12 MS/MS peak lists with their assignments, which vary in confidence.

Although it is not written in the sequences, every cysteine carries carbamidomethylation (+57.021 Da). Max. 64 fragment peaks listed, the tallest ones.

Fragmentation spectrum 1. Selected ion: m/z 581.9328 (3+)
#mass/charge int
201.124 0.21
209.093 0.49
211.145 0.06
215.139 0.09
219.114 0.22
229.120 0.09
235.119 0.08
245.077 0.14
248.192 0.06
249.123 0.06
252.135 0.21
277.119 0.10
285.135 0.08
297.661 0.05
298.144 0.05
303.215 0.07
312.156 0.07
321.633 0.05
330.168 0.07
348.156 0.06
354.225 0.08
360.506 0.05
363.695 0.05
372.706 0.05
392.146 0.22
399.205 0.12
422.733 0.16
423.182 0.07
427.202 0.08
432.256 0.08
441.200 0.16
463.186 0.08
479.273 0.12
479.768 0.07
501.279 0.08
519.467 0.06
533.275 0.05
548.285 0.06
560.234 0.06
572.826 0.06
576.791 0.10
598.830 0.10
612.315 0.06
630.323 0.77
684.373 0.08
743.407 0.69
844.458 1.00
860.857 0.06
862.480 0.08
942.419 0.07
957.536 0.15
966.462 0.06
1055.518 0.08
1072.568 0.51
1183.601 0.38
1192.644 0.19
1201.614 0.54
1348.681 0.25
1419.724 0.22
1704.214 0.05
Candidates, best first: {"EPAFEDITLES(ph)ERK": "99%"}
Monoisotopic mass: 1742.7764 Da | Taxon: Homo sapiens
Identified fragments:
ion	m/z
internal DI-CO	201.124
b2-H2O	209.093
internal IT	215.139
internal AF	219.114
internal DI	229.120
internal ED	245.077
internal FE-CO	249.123
internal FE	277.119
b3	298.144
y2	303.215
internal DIT-H2O	312.156
internal DIT	330.168
internal AFE	348.156
internal FED	392.146
y7-H3PO4^2	422.733
b4-H2O	427.202
y3	432.256
internal AFED	463.186
y8-H3PO4^2	479.273
y4-H3PO4	501.279
internal PAFED	560.234
y5-H3PO4	630.323
y6-H3PO4	743.407
y7-H3PO4	844.458
y7	942.419
y8-H3PO4	957.536
y8	1055.518
y9-H3PO4	1072.568
y10-H3PO4	1201.614
y11-H3PO4	1348.681
y12-H3PO4	1419.724

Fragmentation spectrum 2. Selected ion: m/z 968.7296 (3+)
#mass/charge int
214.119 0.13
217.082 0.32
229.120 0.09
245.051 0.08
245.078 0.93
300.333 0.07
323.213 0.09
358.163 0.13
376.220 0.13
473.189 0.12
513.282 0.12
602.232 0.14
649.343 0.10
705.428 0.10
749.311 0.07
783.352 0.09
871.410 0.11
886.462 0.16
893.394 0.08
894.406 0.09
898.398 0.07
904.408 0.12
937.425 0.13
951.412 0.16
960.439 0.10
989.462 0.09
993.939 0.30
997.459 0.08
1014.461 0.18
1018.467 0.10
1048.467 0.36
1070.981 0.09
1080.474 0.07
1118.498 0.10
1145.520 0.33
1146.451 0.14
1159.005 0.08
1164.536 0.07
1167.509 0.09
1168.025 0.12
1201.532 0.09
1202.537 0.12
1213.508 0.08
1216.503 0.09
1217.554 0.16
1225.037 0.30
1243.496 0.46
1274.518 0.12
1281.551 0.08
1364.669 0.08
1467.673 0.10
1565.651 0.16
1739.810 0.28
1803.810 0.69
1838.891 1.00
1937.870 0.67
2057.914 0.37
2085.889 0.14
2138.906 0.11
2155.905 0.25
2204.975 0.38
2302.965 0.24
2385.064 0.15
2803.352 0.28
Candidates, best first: {"DEIDEFANS(ph)PSEDKEESM(ox)EIHATGK": "85%"}
Monoisotopic mass: 2903.1692 Da | Taxon: Homo sapiens
Identified fragments:
ion	m/z
a2	217.082
internal ID	229.120
b2	245.078
b3	358.163
y4	376.220
b4	473.189
y5	513.282
b5	602.232
b6	749.311
y16-H2O^2	893.394
y9	989.462
y18-H3PO4^2	993.939
y21-H3PO4^2	1167.509
y21^2	1216.503
y22-H3PO4^2	1225.037
y16-CH4SO	1739.810
y16	1803.810
y19-H3PO4	2057.914
y19	2155.905
y20-H3PO4	2204.975
y20	2302.965

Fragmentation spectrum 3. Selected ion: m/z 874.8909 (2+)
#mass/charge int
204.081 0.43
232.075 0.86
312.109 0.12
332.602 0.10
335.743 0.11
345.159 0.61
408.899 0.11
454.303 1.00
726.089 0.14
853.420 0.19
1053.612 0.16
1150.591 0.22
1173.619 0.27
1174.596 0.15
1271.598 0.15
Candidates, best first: {"CALSS(ph)PSLAFT(ph)PPIK": "75%", "CALS(ph)SPSLAFT(ph)PPIK": "10%"}
Localization is not certain.
Taxon: Homo sapiens
Identified fragments for the first candidate:
ion	m/z
a2	204.081
b2	232.075
b3	345.159
y4	454.303
y7	853.420
y10	1150.591

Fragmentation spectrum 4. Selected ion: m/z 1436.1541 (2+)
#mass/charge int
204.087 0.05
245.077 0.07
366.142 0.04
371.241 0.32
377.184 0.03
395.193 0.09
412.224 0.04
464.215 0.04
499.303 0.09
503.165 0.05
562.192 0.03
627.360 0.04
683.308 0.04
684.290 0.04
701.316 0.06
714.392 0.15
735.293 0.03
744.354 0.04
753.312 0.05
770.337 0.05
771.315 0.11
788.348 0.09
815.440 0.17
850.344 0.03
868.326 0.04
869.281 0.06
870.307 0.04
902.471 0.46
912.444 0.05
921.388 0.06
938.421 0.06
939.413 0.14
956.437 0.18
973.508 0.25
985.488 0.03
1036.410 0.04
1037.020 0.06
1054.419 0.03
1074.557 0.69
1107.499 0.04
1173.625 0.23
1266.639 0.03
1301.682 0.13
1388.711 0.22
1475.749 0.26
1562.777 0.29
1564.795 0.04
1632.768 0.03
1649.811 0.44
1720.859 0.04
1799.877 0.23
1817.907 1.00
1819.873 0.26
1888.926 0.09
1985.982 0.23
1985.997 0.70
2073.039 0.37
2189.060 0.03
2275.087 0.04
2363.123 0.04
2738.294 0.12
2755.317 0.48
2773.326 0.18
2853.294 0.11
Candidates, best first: {"QLSTS(ph)SDSPAPASSSSQVTASTSQQPVR": "45%", "QLS(ph)TSSDSPAPASSSSQVTASTSQQPVR": "25%", "QLST(ph)SSDSPAPASSSSQVTASTSQQPVR": "25%"}
Localization is not certain.
Taxon: Homo sapiens
Identified fragments for the first candidate:
ion	m/z
y3	371.241
b4-H2O	412.224
y4	499.303
y5	627.360
b7-H3PO4	701.316
y6	714.392
b8-H3PO4	788.348
y7	815.440
y8	902.471
b10-H3PO4	956.437
y9	973.508
b10-H2O	1036.410
y21^2	1037.020
b10	1054.419
y10	1074.557
y11	1173.625
y12	1301.682
y13	1388.711
y14	1475.749
y15	1562.777
y16	1649.811
y17	1720.859
y18-H2O	1799.877
y18	1817.907
y19	1888.926
y20	1985.982
y21	2073.039
y23	2275.087

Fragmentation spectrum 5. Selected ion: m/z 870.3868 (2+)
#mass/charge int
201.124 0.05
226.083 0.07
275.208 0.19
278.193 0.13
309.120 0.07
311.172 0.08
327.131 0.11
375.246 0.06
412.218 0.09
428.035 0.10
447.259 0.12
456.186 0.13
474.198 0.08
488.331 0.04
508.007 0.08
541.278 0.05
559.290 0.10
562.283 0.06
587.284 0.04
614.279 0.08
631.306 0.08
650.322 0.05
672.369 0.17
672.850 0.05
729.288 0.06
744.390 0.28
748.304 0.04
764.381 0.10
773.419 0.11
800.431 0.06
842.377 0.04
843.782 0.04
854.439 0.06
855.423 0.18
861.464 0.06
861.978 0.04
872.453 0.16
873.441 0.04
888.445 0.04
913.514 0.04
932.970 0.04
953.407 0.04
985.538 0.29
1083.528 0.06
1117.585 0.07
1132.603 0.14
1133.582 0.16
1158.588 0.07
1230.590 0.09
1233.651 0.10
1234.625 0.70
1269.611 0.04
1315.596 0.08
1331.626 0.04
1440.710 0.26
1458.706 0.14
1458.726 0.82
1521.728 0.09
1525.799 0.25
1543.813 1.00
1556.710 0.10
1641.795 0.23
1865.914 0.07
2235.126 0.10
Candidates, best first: {"LS(ph)QTFLQLS(ph)DGDKK": "95%"}
Monoisotopic mass: 1738.7580 Da | Taxon: Homo sapiens
Identified fragments:
ion	m/z
y2	275.208
b3-H3PO4	311.172
b4-H3PO4	412.218
y4	447.259
b5-H3PO4	559.290
y5	562.283
y6-H3PO4	631.306
b6-H3PO4	672.369
y6	729.288
y7-H3PO4	744.390
b7-H3PO4	800.431
y7	842.377
y8-H3PO4	872.453
b8-H3PO4	913.514
y8-NH3	953.407
y9-H3PO4	985.538
y9	1083.528
y10-H3PO4	1132.603
y10	1230.590
y11-H3PO4	1233.651
y11	1331.626

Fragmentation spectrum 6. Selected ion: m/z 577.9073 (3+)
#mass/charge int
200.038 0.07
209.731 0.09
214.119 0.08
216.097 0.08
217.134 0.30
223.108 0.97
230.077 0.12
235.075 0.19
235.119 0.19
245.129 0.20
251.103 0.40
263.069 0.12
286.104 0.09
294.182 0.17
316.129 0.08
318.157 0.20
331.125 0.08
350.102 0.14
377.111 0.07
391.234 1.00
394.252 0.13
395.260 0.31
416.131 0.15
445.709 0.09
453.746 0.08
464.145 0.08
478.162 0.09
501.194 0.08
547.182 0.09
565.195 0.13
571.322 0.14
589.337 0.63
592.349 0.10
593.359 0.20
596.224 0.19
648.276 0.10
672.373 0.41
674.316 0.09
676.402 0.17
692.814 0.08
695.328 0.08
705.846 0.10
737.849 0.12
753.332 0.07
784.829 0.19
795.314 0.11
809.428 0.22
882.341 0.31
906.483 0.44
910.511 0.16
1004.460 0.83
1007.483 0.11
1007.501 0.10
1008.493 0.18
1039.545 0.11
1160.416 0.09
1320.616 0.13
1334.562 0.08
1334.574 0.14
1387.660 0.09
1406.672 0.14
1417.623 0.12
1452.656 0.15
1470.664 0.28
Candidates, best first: {"YSM(ox)DNTPHT(ph)PTPFK": "95%"}
Monoisotopic mass: 1730.7011 Da | Taxon: Homo sapiens
Identified fragments:
ion	m/z
internal NT	216.097
internal PF-CO	217.134
a2	223.108
internal DN	230.077
internal SM(ox)	235.075
internal PH	235.119
internal PF	245.129
b2	251.103
internal M(ox)D	263.069
y2	294.182
internal DNT	331.125
internal SM(ox)D	350.102
internal M(ox)DN	377.111
y3	391.234
internal PHT(ph)	416.131
y8-H3PO4^2	453.746
internal SM(ox)DN	464.145
internal M(ox)DNT	478.162
y5-H2O	571.322
y5	589.337
y6-H3PO4	672.373
y6-NH3	753.332
y13^2	784.829
y7-H3PO4	809.428
y8-H3PO4	906.483
y8	1004.460
y11	1334.574
y12-CH4SO	1417.623
y13-H3PO4	1470.664

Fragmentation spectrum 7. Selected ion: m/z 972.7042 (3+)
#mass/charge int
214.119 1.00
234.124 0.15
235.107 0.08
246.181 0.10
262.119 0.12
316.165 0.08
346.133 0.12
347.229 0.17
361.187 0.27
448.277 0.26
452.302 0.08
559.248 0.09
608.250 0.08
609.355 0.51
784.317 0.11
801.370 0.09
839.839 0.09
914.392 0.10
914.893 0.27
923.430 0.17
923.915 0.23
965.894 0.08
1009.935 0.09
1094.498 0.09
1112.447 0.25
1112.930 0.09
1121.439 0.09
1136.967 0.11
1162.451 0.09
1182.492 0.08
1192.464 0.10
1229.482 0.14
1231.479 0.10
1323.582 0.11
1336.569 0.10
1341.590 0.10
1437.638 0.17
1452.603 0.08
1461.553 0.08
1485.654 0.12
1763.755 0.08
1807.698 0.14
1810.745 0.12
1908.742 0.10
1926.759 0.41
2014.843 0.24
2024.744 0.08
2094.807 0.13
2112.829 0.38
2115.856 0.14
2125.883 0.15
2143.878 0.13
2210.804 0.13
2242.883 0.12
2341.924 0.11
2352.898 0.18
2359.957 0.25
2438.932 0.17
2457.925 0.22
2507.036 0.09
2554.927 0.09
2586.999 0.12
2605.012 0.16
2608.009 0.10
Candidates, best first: {"VNFSEEGETEEDDQDS(ph)SHS(ph)SVTTVK": "30%", "VNFSEEGETEEDDQDS(ph)SHSS(ph)VTTVK": "25%", "VNFSEEGETEEDDQDSS(ph)HS(ph)SVTTVK": "20%", "VNFSEEGETEEDDQDSS(ph)HSS(ph)VTTVK": "20%"}
Localization is not certain.
Taxon: Homo sapiens
Identified fragments for the first candidate:
ion	m/z
b2	214.119
y2	246.181
y3	347.229
b3	361.187
y4	448.277
b5-H2O	559.248
y14-H3PO4^2	784.317
y7	801.370
y10-H3PO4	1094.498
y20-H3PO4^2	1121.439
y10	1192.464
y22-H3PO4^2	1229.482
y13-H3PO4	1452.603
y17-H3PO4	1926.759
y17	2024.744
y19-H3PO4	2112.829
y19	2210.804
y22-H3PO4	2457.925
y23-H3PO4	2605.012

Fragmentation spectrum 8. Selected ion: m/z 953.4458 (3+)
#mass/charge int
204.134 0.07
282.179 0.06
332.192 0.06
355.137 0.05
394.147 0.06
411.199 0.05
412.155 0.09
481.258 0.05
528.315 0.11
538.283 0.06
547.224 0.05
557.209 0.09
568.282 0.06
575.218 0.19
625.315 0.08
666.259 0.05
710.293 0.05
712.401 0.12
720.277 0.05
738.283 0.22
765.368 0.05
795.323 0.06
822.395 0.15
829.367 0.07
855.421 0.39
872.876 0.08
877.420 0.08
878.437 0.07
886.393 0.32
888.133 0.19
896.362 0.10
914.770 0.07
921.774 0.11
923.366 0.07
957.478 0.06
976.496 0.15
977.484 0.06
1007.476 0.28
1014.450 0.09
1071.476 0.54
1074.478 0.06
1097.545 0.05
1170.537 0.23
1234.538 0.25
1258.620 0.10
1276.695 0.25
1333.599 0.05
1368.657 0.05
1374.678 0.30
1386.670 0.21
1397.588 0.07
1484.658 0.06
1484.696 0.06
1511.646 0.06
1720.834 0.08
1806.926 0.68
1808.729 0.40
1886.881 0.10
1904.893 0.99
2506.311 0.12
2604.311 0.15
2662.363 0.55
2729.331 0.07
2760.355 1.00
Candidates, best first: {"S(ph)SPSARPPDVPGQQPQAAKS(ph)PSPVQGK": "45%", "SS(ph)PSARPPDVPGQQPQAAKS(ph)PSPVQGK": "35%", "SSPS(ph)ARPPDVPGQQPQAAKS(ph)PSPVQGK": "5%"}
Localization is not certain.
Taxon: Homo sapiens
Identified fragments for the first candidate:
ion	m/z
y2	204.134
y3	332.192
internal PGQQ	411.199
y5	528.315
b6-H3PO4	568.282
b6	666.259
y7	712.401
b9-H3PO4	877.420
b10-H3PO4	976.496
y9	1007.476
b10	1074.478
b13-H3PO4	1258.620
y13-H3PO4	1276.695
y13	1374.678
b14-H3PO4	1386.670
b14	1484.658
y25-H3PO4	2506.311
y25	2604.311

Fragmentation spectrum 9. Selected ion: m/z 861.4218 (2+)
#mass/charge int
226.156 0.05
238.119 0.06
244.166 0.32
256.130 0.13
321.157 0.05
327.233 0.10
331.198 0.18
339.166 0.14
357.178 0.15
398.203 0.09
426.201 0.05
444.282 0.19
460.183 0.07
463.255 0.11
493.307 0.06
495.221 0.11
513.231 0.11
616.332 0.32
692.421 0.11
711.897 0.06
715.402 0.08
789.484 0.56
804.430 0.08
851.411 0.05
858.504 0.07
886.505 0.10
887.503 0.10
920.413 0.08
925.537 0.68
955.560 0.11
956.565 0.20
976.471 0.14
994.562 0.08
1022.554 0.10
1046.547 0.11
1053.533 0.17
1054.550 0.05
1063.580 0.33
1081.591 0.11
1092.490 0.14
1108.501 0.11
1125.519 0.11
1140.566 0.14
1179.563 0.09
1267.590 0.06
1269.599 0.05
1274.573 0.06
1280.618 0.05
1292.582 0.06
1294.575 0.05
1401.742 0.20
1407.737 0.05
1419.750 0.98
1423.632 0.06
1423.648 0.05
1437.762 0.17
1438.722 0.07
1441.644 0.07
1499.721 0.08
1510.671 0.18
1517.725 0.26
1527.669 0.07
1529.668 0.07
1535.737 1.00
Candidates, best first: {"SVPGTTSS(ph)PLVGDISPK": "90%", "SVPGTTS(ph)SPLVGDISPK": "10%"}
Localization is not certain.
Monoisotopic mass: 1720.8284 Da | Taxon: Homo sapiens
Identified fragments for the first candidate:
ion	m/z
y2-H2O	226.156
internal PGT-H2O	238.119
y2	244.166
internal PGT	256.130
y3	331.198
internal PGTT	357.178
y4	444.282
y6	616.332
y7	715.402
y9	925.537
y10-H3PO4	994.562
y11-H3PO4	1081.591
y11	1179.563
y12	1280.618
y15-H3PO4	1437.762
y15-H2O	1517.725
y15	1535.737

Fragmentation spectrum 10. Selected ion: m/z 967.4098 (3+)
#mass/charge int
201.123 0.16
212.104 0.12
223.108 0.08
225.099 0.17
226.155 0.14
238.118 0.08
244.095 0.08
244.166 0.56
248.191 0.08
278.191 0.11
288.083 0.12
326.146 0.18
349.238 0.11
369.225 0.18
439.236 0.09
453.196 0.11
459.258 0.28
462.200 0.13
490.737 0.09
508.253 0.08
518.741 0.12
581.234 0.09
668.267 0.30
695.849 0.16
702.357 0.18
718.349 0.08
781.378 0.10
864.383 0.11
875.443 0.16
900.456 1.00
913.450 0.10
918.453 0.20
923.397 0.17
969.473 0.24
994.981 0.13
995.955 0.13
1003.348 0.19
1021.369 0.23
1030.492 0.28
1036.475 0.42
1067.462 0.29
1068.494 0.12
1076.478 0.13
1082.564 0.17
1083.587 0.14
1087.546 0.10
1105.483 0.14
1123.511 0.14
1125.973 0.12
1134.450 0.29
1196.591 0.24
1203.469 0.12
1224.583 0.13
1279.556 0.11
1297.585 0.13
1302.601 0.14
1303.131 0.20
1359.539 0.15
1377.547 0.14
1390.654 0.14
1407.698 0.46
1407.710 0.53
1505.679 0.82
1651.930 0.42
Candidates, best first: {"SHSESAS(ph)PSALSSSPNNLS(ph)PTGWSQPK": "65%", "SHSES(ph)ASPSALSSSPNNLS(ph)PTGWSQPK": "20%", "SHS(ph)ESASPSALSSSPNNLS(ph)PTGWSQPK": "15%"}
Localization is not certain.
Taxon: Homo sapiens
Identified fragments for the first candidate:
ion	m/z
internal LS	201.123
internal PN	212.104
b2	225.099
y2-H2O	226.155
y2	244.166
internal PNN	326.146
y4	459.258
b10-H3PO4^2	462.200
b11-H3PO4^2	518.741
b6-H2O	581.234
b7-H3PO4	668.267
y6	702.357
y8	900.456
b10-H3PO4	923.397
y9-H3PO4	969.473
b10-H2O	1003.348
b10	1021.369
b11-H3PO4	1036.475
y9	1067.462
y10-H3PO4	1082.564
b12-H3PO4	1123.511
b11	1134.450
y11-H3PO4	1196.591
b12-H2O	1203.469
b14-H3PO4	1297.585
b26^2	1377.547
y13-H3PO4	1407.698
y13	1505.679

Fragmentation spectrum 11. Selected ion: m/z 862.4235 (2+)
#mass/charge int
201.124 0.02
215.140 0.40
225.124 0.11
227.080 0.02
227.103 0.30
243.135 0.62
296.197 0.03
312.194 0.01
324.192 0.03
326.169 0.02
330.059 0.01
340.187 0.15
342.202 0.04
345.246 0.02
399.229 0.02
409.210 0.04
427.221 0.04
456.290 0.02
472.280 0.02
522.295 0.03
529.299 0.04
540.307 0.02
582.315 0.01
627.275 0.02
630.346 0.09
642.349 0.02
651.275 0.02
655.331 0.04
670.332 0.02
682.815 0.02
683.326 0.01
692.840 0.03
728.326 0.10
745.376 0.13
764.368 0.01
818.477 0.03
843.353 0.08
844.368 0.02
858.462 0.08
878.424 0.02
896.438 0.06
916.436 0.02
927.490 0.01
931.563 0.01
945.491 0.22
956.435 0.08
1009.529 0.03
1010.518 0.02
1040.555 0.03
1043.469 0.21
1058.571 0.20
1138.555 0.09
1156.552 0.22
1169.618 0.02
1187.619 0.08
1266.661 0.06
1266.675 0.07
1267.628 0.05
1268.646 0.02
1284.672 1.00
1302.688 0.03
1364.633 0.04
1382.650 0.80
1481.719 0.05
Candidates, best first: {"ELVPELSLDTGT(ph)LEK": "99%"}
Monoisotopic mass: 1722.8329 Da | Taxon: Homo sapiens
Identified fragments:
ion	m/z
internal LS	201.124
a2	215.140
b2-H2O	225.124
internal PE	227.103
b2	243.135
b3-H2O	324.192
internal VPE	326.169
internal PEL	340.187
b3	342.202
internal PELS	427.221
y4-H3PO4	472.280
y5-H3PO4	529.299
internal PELSL	540.307
y5	627.275
y6-H3PO4	630.346
internal PELSLD	655.331
y6	728.326
y7-H3PO4	745.376
y7	843.353
y8-H3PO4	858.462
y9-H3PO4	945.491
y8	956.435
y9	1043.469
y10-H3PO4	1058.571
y10	1156.552
y11-H3PO4	1187.619
y12-H3PO4	1284.672
y12-H2O	1364.633
y12	1382.650
y13	1481.719

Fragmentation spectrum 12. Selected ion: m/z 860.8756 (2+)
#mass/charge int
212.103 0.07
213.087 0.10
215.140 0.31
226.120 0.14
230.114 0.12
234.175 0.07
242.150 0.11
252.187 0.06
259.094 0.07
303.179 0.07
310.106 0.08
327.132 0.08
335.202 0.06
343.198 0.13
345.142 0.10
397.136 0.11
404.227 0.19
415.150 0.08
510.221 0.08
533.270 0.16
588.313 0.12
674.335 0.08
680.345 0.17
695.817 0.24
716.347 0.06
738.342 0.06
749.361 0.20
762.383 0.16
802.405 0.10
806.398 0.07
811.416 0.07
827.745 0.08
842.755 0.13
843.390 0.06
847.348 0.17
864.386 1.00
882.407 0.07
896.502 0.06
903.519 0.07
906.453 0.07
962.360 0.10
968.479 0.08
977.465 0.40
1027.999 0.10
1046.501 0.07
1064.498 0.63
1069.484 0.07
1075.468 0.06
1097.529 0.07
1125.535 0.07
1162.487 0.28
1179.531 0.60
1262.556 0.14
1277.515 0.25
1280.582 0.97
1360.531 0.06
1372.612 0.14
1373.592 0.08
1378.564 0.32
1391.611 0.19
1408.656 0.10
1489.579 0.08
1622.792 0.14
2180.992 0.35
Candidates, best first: {"TLQTDSIDS(ph)FETQR": "99%"}
Monoisotopic mass: 1719.7353 Da | Taxon: Homo sapiens
Identified fragments:
ion	m/z
internal QT-H2O	212.103
b2	215.140
internal QT	230.114
internal LQ	242.150
y2	303.179
internal QTD-H2O	327.132
b3	343.198
internal QTD	345.142
y3	404.227
y4	533.270
y5	680.345
y6-H3PO4	749.361
y6	847.348
y7-H3PO4	864.386
y7	962.360
y8-H3PO4	977.465
y9-H3PO4	1064.498
y8	1075.468
y9	1162.487
y10-H3PO4	1179.531
y10	1277.515
y11-H3PO4	1280.582
y11-H2O	1360.531
y11	1378.564
y12-H3PO4	1408.656
y12-NH3	1489.579

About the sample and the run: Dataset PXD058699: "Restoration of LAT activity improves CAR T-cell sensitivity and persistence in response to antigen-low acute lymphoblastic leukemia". The sample comes from Homo sapiens. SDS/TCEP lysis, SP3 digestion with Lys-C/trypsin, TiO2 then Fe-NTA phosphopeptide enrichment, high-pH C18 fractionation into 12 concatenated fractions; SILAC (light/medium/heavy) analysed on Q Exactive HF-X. Enzyme: trypsin. Instrument | Q Exactive HF-X. The software merged each recognised isotope cluster into one peak at charge 1.